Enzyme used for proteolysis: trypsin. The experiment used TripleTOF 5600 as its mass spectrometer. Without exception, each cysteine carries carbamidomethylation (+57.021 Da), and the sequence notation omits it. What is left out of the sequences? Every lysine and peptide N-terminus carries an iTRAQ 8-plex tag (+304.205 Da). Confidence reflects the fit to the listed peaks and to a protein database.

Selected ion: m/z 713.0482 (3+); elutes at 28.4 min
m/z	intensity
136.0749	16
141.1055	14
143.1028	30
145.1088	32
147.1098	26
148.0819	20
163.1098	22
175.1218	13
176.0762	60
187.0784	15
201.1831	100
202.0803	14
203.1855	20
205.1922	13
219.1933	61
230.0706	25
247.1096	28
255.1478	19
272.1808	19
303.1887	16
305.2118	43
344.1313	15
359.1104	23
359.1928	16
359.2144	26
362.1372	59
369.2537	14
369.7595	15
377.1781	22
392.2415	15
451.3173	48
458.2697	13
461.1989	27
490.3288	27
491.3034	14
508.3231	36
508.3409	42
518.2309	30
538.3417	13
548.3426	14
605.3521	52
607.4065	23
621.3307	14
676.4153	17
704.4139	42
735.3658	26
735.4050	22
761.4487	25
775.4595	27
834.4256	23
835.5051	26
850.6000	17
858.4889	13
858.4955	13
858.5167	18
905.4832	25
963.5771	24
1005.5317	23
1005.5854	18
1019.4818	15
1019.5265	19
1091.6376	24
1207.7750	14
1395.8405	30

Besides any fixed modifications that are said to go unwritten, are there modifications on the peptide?
None.

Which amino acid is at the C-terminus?
The residue is arginine (R).

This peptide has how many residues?
18 residues long.

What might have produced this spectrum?
SVGGVATEINAVNYVSPR, 0.99

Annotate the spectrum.
605.3521 -> b4+, 305.2118 -> whole tag, 704.4139 -> b5+, 775.4595 -> b6+, 735.3658 -> y6+, 905.4832 -> y8+, 1005.5317 -> b8+, 834.4256 -> y7+, 377.1781 -> internal VNY, 255.1478 -> y2-NH3+, 1019.5265 -> y9+, 359.1928 -> y6-H2O++, 136.0749 -> Imm-Y, 392.2415 -> b1+, 548.3426 -> b3+, 621.3307 -> y5+, 491.3034 -> b2+, 858.4955 -> b7-H2O+, 175.1218 -> y1+, 458.2697 -> y4+

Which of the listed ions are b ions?
b1, b2, b3, b4, b5, b6 and b8.

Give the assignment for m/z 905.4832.
Identity of m/z 905.4832: y8+ - the last 8 residues (AVNYVSPR), charge 1+.

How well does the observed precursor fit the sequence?
Calculated m/z: 713.0567; error: -11.9 ppm.